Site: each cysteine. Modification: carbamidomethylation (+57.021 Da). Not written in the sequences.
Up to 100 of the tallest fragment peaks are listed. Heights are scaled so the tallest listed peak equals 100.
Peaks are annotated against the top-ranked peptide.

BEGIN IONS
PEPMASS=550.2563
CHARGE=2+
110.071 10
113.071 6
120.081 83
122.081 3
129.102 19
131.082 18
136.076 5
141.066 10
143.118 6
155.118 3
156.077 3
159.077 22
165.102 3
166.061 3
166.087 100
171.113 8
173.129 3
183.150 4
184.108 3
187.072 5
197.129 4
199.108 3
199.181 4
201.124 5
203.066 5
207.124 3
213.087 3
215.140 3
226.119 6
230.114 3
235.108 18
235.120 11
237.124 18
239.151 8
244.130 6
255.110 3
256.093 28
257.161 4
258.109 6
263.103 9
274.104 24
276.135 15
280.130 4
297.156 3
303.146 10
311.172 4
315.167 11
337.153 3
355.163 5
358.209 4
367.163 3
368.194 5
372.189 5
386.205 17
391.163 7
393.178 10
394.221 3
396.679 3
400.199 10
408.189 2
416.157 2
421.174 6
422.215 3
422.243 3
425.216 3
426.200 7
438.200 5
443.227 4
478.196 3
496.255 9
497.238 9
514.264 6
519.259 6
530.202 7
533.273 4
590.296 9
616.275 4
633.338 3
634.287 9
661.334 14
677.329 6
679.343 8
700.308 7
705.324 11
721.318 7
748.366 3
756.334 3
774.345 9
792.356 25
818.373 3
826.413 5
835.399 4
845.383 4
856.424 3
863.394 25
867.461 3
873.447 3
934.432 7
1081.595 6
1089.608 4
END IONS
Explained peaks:
166.09	y(1) +F
237.12	y(2) +A
679.34	y(6)
826.41	y(7) +F
159.08	b(2) +AS
274.10	b(3) +D
421.17	b(4) +F
677.33	b(6) +QK
792.36	b(7) +D
396.68	b(7)++
863.39	b(8) +A
934.43	b(9) +A
533.27	y(5)-H2O
661.33	y(6)-H2O
141.07	b(2)-H2O
256.09	b(3)-H2O
774.35	b(7)-H2O
845.38	b(8)-H2O
131.08	a(2)
393.18	a(4)
835.40	a(8)
187.07	internal DA
203.07	internal SD
235.11	internal DF-CO
244.13	internal KD
257.16	internal QK
258.11	internal DAA
263.10	internal DF
276.14	internal FQ
315.17	internal KDA
372.19	internal QKD
386.21	internal KDAA
391.16	internal DFQ
443.23	internal QKDA
478.20	internal SDFQ
519.26	internal DFQK
120.08	Imm-F
Assignment: ASDFQKDAAF (99%)
Modified residues: none
Explained intensity: 63%
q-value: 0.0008
Species: Caenorhabditis elegans

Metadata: Source organism: Caenorhabditis elegans. Conditions of this sample: strain: syp-4::ha(ie29); gfp::cosa-1(meIs8); genotype: HA-tagged SYP-4, GFP-tagged COSA-1; material: meiotic nuclei from germline; time: young adult (48 hours after L1); medium: peptone-enriched nematode growth medium with E. coli OP50; treatment: bait: anti-HA antibody (SYP-4::HA); extract: anti-HA immunoprecipitation, in-gel digestion. The sample was digested using chymotrypsin.